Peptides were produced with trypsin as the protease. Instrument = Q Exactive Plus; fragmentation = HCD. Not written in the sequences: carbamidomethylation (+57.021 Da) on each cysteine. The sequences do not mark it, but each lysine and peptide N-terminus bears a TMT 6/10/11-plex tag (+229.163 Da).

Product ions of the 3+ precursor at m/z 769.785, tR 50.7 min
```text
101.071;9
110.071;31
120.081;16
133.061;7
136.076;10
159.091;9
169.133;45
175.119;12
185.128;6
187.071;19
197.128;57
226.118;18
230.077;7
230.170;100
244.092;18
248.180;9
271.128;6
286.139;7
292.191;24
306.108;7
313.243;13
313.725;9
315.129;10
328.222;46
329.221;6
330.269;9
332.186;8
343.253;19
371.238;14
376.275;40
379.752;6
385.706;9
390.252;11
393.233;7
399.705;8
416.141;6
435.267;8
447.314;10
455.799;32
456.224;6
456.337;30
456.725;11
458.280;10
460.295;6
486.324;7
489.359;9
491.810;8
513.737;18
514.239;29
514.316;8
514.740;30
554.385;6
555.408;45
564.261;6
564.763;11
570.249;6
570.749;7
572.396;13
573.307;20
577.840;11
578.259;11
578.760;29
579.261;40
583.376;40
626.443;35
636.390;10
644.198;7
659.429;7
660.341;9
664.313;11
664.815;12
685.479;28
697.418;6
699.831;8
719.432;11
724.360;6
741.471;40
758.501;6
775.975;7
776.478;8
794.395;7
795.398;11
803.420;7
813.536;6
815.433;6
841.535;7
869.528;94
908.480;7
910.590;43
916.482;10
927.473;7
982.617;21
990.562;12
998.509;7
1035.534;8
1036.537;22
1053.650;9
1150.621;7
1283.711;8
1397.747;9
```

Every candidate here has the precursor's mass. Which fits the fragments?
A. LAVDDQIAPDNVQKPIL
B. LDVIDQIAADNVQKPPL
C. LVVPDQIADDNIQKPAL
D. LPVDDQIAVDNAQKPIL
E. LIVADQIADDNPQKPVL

The answer is E, LIVADQIADDNPQKPVL. Matches among the b and y ions: 1 for A, 6 for B, 1 for C, 1 for D and 16 for E.

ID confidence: 99%
Labelled peaks: 328.222 is y3, 685.479 is y4, 813.536 is y5, 910.590 is y6, 455.799 is y6²⁺, 343.253 is b1, 456.337 is b2, 555.408 is b3, 626.443 is b4, 741.471 is b5, 869.528 is b6, 982.617 is b7, 1053.650 is b8, 1283.711 is b10, 1397.747 is b11, 990.562 is b14²⁺, 841.535 is a6, 286.139 is int VAD, 315.129 is int ADQ, 416.141 is int ADDN, 554.385 is int KPV, 583.376 is int PQK, 697.418 is int NPQK, 101.071 is Q immonium, 230.170 is tag ion